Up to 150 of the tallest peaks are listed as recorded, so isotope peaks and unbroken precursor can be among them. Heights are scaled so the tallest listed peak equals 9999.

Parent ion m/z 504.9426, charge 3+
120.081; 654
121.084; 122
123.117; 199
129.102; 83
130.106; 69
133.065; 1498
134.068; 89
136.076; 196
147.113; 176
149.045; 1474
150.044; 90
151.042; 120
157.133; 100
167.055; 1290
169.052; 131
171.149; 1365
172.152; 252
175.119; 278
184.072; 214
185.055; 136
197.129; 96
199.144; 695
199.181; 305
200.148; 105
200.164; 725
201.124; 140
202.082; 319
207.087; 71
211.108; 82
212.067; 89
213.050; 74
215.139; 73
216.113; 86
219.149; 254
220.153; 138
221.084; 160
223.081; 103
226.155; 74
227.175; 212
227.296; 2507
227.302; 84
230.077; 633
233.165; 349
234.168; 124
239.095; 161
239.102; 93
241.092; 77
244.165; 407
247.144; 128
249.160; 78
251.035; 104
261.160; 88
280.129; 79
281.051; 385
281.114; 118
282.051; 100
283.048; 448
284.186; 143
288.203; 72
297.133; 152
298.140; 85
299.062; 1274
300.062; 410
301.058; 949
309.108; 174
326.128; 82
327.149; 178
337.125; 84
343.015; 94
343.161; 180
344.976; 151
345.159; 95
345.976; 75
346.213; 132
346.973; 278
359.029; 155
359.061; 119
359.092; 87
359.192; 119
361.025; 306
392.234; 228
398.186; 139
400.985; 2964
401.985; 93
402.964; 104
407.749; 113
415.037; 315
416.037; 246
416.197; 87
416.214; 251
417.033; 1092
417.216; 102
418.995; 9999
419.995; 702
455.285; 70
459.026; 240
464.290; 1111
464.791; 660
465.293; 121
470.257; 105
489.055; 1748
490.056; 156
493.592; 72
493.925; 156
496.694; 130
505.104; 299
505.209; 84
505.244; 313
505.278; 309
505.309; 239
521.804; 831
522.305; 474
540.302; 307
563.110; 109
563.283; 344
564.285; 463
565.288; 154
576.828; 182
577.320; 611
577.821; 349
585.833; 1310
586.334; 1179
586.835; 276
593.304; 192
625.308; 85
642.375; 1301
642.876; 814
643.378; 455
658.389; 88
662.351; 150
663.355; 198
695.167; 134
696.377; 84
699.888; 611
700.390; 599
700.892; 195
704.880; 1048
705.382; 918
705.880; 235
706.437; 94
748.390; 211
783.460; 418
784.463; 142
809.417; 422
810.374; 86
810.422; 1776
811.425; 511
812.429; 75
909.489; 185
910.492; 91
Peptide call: NDLQDLREQILR
How sure: 99%
Intensity explained: 20%; Backbone bonds with an ion: 9 of 11
Fragment matches: 175.12 = y1 | 202.08 = a2 | 212.07 = b2-H2O | 213.05 = b2-NH3 | 230.08 = b2 | 288.20 = y2 | 343.16 = b3 | 407.75 = y6++ | 455.29 = y7-H2O++ | 464.29 = y7++ | 464.79 = y7++ iso1 | 465.29 = y7++ iso2 | 521.80 = y8++ | 522.31 = y8++ iso1 | 576.83 = y9-H2O++ | 577.32 = y9-NH3++ | 577.82 = y9-NH3++ iso1 | 585.83 = y9++ | 586.33 = y9++ iso1 | 586.84 = y9++ iso2 | 642.38 = y10++ | 642.88 = y10++ iso1 | 643.38 = y10++ iso2 | 658.39 = y5 | 699.89 = y11++ | 700.39 = y11++ iso1 | 700.89 = y11++ iso2

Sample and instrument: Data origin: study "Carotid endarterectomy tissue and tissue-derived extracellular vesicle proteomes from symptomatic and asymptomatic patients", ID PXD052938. Species: Homo sapiens. Digest: trypsin. Fragmentation by HCD; spectra measured on Orbitrap Exploris 480.